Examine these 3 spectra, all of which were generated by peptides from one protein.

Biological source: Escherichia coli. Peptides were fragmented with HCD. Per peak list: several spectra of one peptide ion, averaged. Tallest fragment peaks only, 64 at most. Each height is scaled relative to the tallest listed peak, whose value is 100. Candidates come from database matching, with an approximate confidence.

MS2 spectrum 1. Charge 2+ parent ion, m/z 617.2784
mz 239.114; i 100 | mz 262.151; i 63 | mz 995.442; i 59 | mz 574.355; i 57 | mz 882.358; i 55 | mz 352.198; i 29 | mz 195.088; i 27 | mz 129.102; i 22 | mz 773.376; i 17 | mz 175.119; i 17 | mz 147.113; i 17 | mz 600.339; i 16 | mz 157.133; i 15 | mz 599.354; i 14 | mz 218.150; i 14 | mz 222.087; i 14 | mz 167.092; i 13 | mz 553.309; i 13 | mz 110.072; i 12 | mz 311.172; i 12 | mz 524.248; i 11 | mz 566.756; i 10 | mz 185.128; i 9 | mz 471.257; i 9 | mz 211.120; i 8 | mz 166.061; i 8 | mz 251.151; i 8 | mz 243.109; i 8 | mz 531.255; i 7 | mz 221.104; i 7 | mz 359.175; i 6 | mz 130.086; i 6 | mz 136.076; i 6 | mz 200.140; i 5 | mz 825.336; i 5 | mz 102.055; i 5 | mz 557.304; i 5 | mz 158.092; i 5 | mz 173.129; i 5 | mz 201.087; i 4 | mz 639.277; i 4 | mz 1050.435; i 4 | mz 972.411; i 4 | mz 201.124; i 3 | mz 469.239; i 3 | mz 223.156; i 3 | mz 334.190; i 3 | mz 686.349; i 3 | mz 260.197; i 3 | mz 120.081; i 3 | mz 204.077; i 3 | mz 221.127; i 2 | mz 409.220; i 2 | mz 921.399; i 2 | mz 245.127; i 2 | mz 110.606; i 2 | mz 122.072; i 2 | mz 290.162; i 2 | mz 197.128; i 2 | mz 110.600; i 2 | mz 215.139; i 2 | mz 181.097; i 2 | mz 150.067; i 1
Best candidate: THLGGEDFDSR
Match confidence: 99%
Identified fragments: y1+ (175.119) | y2+ (262.151) | y4+ (524.248) | y5+ (639.277) | y7+ (825.336) | y8+ (882.358) | y9+ (995.442) | y10++ (566.756) | b2+ (239.114) | b3+ (352.198) | b4+ (409.220) | b9+ (972.411) | y1-NH3+ (158.092) | y2-NH3+ (245.127) | b2-H2O+ (221.104) | b3-H2O+ (334.190) | a2+ (211.120) | internal HL-CO (223.156) | internal HL (251.151) | imm(E) (102.055) | imm(H) (110.072) | imm(F) (120.081)

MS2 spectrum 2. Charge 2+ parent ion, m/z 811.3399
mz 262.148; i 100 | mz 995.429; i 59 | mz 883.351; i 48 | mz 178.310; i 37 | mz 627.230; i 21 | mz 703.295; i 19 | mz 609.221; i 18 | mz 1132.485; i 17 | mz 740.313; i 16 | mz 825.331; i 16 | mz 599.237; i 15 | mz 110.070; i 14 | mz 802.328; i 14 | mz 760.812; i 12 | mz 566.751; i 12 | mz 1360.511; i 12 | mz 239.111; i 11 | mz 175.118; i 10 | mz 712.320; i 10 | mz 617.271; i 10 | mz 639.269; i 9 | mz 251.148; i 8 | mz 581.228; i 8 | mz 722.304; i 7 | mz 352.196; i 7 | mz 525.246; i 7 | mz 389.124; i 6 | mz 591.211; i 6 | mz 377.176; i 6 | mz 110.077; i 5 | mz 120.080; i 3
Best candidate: TN(+0.98)GDTHLGGEDFDSR
Match confidence: 99%
Identified fragments: y1+ (175.118) | y2+ (262.148) | y3+ (377.176) | y5+ (639.269) | y7+ (825.331) | y9+ (995.429) | y10+ (1132.485) | y10++ (566.751) | y11++ (617.271) | y13++ (703.295) | y14++ (760.812) | b4+ (389.124) | b6+ (627.230) | b7+ (740.313) | b13+ (1360.511) | b6-H2O+ (609.221) | b7-H2O+ (722.304) | a6+ (599.237) | a7+ (712.320) | p-H2O++ (802.328) | internal TH (239.111) | internal HL (251.148) | internal THL (352.196) | imm(H) (110.070) | imm(F) (120.080)

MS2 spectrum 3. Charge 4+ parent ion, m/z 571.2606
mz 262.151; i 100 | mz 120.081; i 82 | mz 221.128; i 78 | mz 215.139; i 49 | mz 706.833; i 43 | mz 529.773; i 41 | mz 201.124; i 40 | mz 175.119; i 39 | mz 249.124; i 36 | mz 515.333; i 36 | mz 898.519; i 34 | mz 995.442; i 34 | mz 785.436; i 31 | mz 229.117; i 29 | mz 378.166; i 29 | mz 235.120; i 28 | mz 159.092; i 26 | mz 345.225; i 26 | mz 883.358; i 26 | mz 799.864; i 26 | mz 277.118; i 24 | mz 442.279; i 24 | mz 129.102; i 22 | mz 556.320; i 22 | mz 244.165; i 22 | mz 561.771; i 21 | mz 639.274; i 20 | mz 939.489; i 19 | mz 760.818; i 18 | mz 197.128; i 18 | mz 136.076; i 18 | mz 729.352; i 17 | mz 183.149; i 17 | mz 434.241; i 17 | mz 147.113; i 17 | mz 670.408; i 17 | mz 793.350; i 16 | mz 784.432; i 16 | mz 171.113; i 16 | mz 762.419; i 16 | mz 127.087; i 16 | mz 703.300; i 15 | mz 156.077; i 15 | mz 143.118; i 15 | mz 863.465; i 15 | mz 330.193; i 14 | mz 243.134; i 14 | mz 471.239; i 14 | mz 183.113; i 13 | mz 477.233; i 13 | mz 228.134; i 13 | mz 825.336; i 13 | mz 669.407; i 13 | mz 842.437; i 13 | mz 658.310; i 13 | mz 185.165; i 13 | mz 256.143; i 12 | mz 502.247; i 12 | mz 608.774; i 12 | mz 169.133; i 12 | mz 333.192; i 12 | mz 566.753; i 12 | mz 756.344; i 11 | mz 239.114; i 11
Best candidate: TFEVLATN(+0.98)GDTHLGGEDFDSR
Match confidence: 99%
Identified fragments: y1+ (175.119) | y2+ (262.151) | y5+ (639.274) | y7+ (825.336) | y9+ (995.442) | y10++ (566.753) | y13++ (703.300) | y14++ (760.818) | b2+ (249.124) | b3+ (378.166) | b4+ (477.233) | b14++ (729.352) | a2+ (221.128) | internal LGG (228.134) | imm(F) (120.081)

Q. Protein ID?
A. Chaperone protein DnaK (dnaK, P0A6Y8).

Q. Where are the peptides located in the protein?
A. TFEVLATNGDTHLGGEDFDSR (215-235), TNGDTHLGGEDFDSR (221-235), THLGGEDFDSR (225-235).

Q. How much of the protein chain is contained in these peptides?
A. 3% (21 of 638 residues).